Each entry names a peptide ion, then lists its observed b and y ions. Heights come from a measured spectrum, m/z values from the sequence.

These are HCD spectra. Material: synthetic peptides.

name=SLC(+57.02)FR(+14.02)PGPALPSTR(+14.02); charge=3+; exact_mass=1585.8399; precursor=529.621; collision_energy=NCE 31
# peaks
189.1346|5 (y1)
201.1234|8 (b2)
237.6372|9 (y4^2)
361.1540|1 (b3)
377.2143|3 (y3)
378.2242|1 (y7^2)
455.2613|2 (y9^2)
465.2367|1 (b8^2)
474.2671|27 (y4)
500.7553|2 (b9^2)
540.3196|4 (y10^2)
587.3511|3 (y5)
613.8538|28 (y11^2)
658.3882|2 (y6)
678.3392|2 (b5)
693.8691|100 (y12^2)
750.4112|1 (y13^2)
812.4625|1 (y8)
832.4134|2 (b7)
909.5153|5 (y9)
1000.5033|5 (b9)
1113.5874|2 (b10)

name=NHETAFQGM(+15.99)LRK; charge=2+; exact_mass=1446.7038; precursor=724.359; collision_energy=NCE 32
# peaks
147.1128|6 (y1)
252.1091|100 (b2)
303.2139|2 (y2)
381.1517|40 (b3)
482.1994|12 (b4)
553.2365|4 (b5)
620.3549|11 (y5)
667.3377|17 (y11^2)
700.3049|11 (b6)
748.4134|9 (y6)
828.3635|7 (b7)
895.4818|14 (y7)
966.5189|20 (y8)
1067.5667|35 (y9)
1196.6093|31 (y10)

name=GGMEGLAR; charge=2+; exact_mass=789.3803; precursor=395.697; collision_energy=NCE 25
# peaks
115.0502|4 (b2)
175.1190|7 (y1)
246.0907|11 (b3)
246.1561|11 (y2)
338.6760|18 (y6^2)
359.2401|8 (y3)
367.1867|1 (y7^2)
375.1333|5 (b4)
416.2616|100 (y4)
545.3042|98 (y5)
676.3447|12 (y6)

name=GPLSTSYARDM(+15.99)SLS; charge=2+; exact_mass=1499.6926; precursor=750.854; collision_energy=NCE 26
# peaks
106.0499|2 (y1)
155.0815|100 (b2)
219.1339|11 (y2)
268.1656|66 (b3)
306.1660|6 (y3)
355.1976|49 (b4)
453.2014|4 (y4)
456.2453|16 (b5)
524.7565|2 (b10^2)
543.2773|8 (b6)
568.2283|4 (y5)
573.7584|2 (y10^2)
598.2742|18 (b11^2)
617.2744|5 (y11^2)
641.7902|47 (b12^2)
673.8165|3 (y12^2)
698.3323|55 (b13^2)
706.3406|7 (b7)
722.3428|18 (y13^2)
724.3294|35 (y6)
777.3777|4 (b8)
795.3665|48 (y7)
933.4789|14 (b9)
958.4299|51 (y8)
1045.4619|80 (y9)
1048.5059|8 (b10)
1146.5095|67 (y10)
1195.5413|13 (b11)
1233.5416|99 (y11)
1282.5732|14 (b12)
1346.6256|21 (y12)

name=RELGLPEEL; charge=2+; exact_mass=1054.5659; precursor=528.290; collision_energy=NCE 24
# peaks
132.1019|12 (y1)
261.1445|7 (y2)
333.7003|5 (b6^2)
398.2216|4 (b7^2)
399.2350|2 (b3)
456.2565|2 (b4)
462.7429|10 (b8^2)
487.2399|46 (y4)
569.3406|100 (b5)
666.3933|1 (b6)
795.4359|38 (b7)
924.4785|31 (b8)

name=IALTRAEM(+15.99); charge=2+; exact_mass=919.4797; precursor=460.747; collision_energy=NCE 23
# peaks
166.0532|18 (y1)
185.1284|98 (b2)
295.0958|3 (y2)
298.2125|11 (b3)
366.1329|4 (y3)
368.6866|34 (y6^2)
378.2242|1 (b7^2)
399.2602|3 (b4)
404.2051|5 (y7^2)
522.2341|8 (y4)
555.3613|3 (b5)
623.2817|36 (y5)
626.3984|3 (b6)
736.3658|100 (y6)
755.4410|11 (b7)
807.4029|42 (y7)

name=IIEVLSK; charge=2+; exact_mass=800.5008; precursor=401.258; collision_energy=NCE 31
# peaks
147.1128|21 (y1)
227.1754|17 (b2)
234.1448|85 (y2)
347.2289|62 (y3)
356.2180|5 (b3)
446.2973|31 (y4)
455.2864|5 (b4)
575.3399|100 (y5)
688.4240|65 (y6)